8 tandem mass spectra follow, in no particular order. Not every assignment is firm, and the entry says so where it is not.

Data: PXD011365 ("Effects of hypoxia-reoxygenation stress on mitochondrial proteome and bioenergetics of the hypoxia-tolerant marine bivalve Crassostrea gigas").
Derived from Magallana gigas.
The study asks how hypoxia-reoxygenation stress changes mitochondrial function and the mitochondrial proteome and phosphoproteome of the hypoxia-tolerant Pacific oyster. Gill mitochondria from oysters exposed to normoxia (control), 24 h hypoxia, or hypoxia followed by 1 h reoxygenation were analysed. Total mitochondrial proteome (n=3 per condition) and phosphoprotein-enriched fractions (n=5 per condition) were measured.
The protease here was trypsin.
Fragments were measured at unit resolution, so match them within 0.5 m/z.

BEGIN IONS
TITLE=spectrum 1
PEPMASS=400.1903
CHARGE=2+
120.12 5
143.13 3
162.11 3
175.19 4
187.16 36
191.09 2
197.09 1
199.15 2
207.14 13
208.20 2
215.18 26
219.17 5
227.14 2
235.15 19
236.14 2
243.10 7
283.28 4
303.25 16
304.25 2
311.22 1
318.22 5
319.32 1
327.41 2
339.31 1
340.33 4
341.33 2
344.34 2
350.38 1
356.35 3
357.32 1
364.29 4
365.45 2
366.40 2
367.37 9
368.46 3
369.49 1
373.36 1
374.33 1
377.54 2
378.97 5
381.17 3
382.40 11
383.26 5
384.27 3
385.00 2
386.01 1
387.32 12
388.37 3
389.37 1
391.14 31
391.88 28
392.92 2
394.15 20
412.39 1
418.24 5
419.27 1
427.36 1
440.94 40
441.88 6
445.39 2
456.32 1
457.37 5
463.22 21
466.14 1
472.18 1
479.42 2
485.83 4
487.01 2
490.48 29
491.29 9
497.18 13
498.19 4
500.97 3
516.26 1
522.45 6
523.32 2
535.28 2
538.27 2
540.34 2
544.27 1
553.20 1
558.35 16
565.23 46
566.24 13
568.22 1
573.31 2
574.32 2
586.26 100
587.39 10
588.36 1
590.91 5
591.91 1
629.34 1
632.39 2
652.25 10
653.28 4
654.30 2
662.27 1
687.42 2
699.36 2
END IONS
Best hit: no confident match

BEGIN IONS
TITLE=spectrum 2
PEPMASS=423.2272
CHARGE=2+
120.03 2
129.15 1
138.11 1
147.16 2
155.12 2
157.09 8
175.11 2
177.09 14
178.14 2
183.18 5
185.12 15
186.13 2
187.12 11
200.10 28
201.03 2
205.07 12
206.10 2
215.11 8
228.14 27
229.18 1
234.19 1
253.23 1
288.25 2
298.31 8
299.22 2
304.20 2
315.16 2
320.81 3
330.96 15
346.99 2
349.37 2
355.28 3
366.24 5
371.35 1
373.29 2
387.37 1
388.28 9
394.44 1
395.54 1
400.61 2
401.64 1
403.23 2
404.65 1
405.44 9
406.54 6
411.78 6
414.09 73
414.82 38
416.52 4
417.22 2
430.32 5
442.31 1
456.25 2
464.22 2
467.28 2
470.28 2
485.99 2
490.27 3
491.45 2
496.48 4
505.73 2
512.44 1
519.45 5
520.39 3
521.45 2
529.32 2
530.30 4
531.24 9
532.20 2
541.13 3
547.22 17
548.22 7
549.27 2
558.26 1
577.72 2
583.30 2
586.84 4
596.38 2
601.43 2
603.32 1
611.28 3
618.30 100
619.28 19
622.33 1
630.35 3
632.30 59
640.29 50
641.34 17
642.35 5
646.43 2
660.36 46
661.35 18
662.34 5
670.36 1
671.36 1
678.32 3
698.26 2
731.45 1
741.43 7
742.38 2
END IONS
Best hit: NLSDQLR (toss-up) / NAEDKIR (long shot)
Identified fragments (best match): 157.09 = y1-H2O, 200.10 = a2, 228.14 = b2, 288.25 = y2, 315.16 = b3, 366.24 = y6++, 414.09 = p-H2O++, 430.32 = b4, 531.24 = y4, 532.20 = y4 13C, 541.13 = b5-NH3, 618.30 = y5, 619.28 = y5 13C

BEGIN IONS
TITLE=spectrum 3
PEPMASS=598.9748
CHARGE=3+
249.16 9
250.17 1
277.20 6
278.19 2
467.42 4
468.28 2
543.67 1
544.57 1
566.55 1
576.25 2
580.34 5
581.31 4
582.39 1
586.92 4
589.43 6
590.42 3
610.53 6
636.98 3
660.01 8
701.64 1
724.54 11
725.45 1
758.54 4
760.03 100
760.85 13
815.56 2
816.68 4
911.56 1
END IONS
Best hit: YIEAVERKVDSTQEK (likely)
Identified fragments: 249.16 = a2, 277.20 = b2, 610.53 = y10++, 636.98 = b11-H2O++, 660.01 = y11++, 760.03 = y13++

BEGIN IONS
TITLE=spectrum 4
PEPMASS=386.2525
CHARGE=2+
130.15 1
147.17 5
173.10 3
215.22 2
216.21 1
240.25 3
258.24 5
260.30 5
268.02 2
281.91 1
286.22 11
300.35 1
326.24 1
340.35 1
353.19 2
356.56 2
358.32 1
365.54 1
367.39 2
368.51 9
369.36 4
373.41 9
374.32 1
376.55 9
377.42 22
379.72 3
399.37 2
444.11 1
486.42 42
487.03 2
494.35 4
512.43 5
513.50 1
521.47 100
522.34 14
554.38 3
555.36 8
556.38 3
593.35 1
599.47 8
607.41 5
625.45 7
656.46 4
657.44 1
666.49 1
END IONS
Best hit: DGILLIK (very likely)
Identified fragments: 147.17 = y1, 173.10 = b2, 258.24 = a3, 260.30 = y2, 286.22 = b3, 373.41 = y3, 374.32 = y3 13C, 377.42 = p-H2O++, 399.37 = b4, 486.42 = y4, 494.35 = b5-H2O, 512.43 = b5, 513.50 = b5 13C, 599.47 = y5, 607.41 = b6-H2O, 625.45 = b6, 656.46 = y6, 657.44 = y6 13C

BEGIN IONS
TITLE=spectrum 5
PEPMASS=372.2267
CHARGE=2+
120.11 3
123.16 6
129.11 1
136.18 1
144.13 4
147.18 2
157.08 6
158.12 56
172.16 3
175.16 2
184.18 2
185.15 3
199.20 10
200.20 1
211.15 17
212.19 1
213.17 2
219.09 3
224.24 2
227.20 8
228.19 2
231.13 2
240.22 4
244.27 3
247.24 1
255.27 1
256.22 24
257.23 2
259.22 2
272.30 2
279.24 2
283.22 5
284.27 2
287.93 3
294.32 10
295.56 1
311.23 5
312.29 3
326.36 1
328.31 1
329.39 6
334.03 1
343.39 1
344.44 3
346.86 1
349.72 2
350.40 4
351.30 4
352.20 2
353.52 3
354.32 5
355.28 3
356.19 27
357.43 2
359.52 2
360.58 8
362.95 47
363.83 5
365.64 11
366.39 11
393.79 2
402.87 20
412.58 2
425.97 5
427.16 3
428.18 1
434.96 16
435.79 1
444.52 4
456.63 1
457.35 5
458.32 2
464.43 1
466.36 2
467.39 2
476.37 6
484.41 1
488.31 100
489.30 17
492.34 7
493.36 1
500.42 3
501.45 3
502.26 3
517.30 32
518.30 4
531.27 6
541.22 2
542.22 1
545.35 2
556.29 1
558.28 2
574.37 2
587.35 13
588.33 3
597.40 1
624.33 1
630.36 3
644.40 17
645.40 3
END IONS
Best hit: VGVPFPK (likely)
Identified fragments: 120.11 = immonium F, 147.18 = y1, 157.08 = b2, 227.20 = y2-NH3, 244.27 = y2, 256.22 = b3, 294.32 = y5++, 362.95 = p-H2O++, 488.31 = y4, 489.30 = y4 13C, 587.35 = y5, 588.33 = y5 13C, 644.40 = y6, 645.40 = y6 13C

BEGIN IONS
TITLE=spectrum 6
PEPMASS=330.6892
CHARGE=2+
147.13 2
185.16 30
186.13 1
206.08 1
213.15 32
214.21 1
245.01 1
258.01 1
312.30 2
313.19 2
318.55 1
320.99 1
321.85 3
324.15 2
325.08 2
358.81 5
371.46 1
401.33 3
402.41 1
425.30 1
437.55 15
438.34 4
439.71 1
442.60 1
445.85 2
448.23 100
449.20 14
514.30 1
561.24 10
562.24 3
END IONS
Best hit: none found

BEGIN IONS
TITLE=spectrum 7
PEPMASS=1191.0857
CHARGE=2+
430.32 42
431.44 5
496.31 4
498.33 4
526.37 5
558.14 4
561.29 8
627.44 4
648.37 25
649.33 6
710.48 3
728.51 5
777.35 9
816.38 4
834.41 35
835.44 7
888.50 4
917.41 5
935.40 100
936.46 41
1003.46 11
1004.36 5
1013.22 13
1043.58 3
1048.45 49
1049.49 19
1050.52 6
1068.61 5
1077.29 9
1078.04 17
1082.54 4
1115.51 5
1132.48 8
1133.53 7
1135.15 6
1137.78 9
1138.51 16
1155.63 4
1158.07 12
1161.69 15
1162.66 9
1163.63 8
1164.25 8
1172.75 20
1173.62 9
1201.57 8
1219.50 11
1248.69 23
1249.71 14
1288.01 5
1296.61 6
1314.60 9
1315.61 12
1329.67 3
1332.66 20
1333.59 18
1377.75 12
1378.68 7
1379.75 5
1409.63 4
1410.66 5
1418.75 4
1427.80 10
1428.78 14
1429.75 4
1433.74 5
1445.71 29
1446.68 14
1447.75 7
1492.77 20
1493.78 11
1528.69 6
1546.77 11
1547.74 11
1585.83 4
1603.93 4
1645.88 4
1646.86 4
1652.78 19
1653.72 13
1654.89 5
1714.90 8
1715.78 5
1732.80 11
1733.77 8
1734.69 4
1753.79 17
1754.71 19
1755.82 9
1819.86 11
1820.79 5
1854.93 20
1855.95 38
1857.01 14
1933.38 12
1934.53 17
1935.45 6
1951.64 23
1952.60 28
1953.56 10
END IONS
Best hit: unknown

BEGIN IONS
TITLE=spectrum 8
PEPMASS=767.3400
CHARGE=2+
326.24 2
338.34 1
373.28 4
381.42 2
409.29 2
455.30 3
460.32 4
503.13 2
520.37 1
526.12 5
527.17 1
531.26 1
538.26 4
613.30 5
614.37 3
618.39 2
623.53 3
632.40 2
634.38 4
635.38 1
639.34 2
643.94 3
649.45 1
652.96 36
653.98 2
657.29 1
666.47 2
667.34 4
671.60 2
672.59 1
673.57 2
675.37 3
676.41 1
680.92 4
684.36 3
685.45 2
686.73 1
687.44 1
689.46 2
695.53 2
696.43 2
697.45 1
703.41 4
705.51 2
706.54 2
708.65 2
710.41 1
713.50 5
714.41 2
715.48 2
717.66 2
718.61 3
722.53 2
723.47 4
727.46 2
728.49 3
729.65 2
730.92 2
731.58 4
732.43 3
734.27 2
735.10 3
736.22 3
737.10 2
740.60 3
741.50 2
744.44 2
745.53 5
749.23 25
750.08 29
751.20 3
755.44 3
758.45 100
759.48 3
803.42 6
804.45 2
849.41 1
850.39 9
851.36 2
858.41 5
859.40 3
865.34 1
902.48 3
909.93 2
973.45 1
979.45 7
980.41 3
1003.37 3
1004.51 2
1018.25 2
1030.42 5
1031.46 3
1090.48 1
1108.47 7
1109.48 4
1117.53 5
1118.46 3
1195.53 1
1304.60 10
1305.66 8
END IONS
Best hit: no reliable match